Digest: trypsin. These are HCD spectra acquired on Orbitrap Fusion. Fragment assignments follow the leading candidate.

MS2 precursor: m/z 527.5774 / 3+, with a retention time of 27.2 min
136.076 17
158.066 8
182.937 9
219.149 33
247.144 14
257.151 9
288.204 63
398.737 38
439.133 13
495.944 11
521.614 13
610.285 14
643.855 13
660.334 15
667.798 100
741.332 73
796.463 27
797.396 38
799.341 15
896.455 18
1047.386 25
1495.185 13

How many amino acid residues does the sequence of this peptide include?
Peptide length = 12 residues.

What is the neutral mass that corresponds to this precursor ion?
1579.710 Da, found by subtracting 1.00728 from the m/z and multiplying the difference by 3.

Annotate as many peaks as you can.
- y2, 288.204
- y5, 660.334
- y6, 797.396
- y7, 896.455
- y9++, 610.285
- y10++, 667.798
- y11++, 741.332
- b2, 247.144
- a2, 219.149
- DC[+57.0215]Y internal, 439.133
- immonium Y, 136.076

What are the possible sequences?
VFDC[+57.0215]YVHEQDLR
Posterior probability: 99%

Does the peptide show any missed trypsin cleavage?
There are none.